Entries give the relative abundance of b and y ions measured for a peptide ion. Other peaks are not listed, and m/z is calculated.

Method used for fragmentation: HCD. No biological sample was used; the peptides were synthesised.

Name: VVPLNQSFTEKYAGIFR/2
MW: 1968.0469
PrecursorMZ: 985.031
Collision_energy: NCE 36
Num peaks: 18
175.119 34 y1
199.144 17 b2
296.197 7 b3
322.187 20 y2
492.293 28 y4
542.793 7 y9^2
563.330 58 y5
726.393 63 y6
780.894 31 y13^2
837.436 17 y14^2
854.488 61 y7
885.962 58 y15^2
983.531 36 y8
1084.579 80 y9
1231.647 65 y10
1318.679 100 y11
1446.738 33 y12
1560.781 31 y13

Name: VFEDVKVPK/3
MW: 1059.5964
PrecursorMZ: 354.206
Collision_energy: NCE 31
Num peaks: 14
147.113 31 y1
236.168 3 y4^2
244.166 100 y2
247.144 12 b2
285.702 20 y5^2
343.234 25 y3
407.737 8 y7^2
471.329 19 y4
481.271 17 y8^2
491.214 9 b4
570.397 12 y5
685.424 32 y6
718.377 12 b6
814.467 18 y7

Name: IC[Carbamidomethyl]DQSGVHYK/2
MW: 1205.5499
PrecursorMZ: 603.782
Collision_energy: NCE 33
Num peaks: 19
147.113 14 y1
274.122 39 b2
310.176 24 y2
389.149 13 b3
409.711 1 y7^2
447.235 35 y3
449.198 2 b8^2
467.225 2 y8^2
517.208 2 b4
546.303 4 y4
547.240 67 y9^2
603.325 37 y5
690.357 37 y6
760.329 2 b7
818.416 22 y7
897.388 7 b8
933.442 100 y8
1060.452 3 b9
1093.473 46 y9

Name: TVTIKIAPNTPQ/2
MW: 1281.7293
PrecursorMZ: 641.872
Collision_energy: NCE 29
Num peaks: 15
147.076 7 y1
201.123 12 b2
244.129 100 y2
302.171 6 b3
345.177 6 y3
415.255 2 b4
543.350 1 b5
556.273 9 y5
627.310 2 y6
656.434 4 b6
727.471 9 b7
868.489 1 y8
938.567 1 b9
1039.615 6 b10
1082.620 5 y10

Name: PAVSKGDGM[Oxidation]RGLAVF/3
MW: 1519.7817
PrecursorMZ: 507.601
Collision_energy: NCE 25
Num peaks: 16
166.086 64 y1
169.097 11 b2
265.155 8 y2
268.166 5 b3
328.174 3 b7^2
355.198 2 b4
483.293 2 b5
583.803 1 y11^2
593.306 7 b12^2
627.319 5 y12^2
628.824 88 b13^2
655.341 1 b7
676.853 18 y13^2
678.359 100 b14^2
712.362 16 b8
866.455 1 y8

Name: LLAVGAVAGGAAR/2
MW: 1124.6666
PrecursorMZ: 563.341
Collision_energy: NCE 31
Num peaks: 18
175.119 8 y1
227.175 52 b2
246.156 1 y2
298.213 44 b3
374.215 3 y4
397.281 3 b4
414.738 1 y10^2
431.236 20 y5
454.302 2 b5
502.273 36 y6
525.340 4 b6
601.342 26 y7
672.379 18 y8
695.445 1 b8
729.400 100 y9
828.469 31 y10
899.506 52 y11
1012.590 2 y12

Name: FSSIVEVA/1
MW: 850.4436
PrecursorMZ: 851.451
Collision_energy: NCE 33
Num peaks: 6
189.123 62 y2
235.108 81 b2
322.140 100 b3
435.224 81 b4
534.292 52 b5
663.335 43 b6

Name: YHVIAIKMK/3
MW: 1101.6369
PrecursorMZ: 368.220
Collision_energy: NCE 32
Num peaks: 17
147.113 31 y1
203.628 2 y3^2
260.170 2 y4^2
278.153 50 y2
295.688 1 y5^2
301.130 100 b2
352.230 2 y6^2
400.198 75 b3
406.248 38 y3
470.294 3 y8^2
513.282 13 b4
519.332 13 y4
584.319 12 b5
590.369 19 y5
697.403 1 b6
703.453 9 y6
802.522 2 y7

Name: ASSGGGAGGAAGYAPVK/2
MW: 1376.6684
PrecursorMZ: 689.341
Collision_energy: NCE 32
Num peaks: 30
147.113 20 y1
159.076 11 b2
246.181 6 y2
303.130 2 b4
343.234 100 y3
360.151 3 b5
414.271 43 y4
417.173 6 b6
488.210 5 b7
509.769 1 y12^2
545.231 2 b8
566.791 2 y14^2
577.334 8 y5
602.253 2 b9
610.307 2 y15^2
634.356 32 y6
653.823 1 y16^2
673.290 4 b10
705.393 35 y7
776.430 16 y8
801.349 2 b12
833.452 29 y9
890.473 87 y10
961.510 23 y11
964.412 2 b13
1018.532 25 y12
1035.449 2 b14
1075.553 18 y13
1132.575 17 y14
1219.607 7 y15

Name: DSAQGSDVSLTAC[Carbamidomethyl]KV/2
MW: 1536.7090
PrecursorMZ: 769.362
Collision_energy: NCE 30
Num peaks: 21
203.066 26 b2
246.181 36 y2
274.103 12 b3
402.162 16 b4
406.212 44 y3
459.183 11 b5
477.249 41 y4
546.215 3 b6
578.297 57 y5
632.814 8 y12^2
668.332 4 y13^2
691.381 20 y6
760.311 8 b8
778.413 64 y7
847.343 2 b9
877.481 23 y8
992.508 20 y9
1079.540 25 y10
1136.562 100 y11
1264.620 9 y12
1335.657 2 y13

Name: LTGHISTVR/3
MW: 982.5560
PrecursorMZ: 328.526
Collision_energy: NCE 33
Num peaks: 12
175.119 39 y1
215.139 2 b2
274.187 5 y2
356.709 26 y6^2
375.235 10 y3
385.219 8 y7^2
409.219 4 b4
435.743 4 y8^2
462.267 100 y4
575.351 99 y5
712.410 6 y6
769.432 2 y7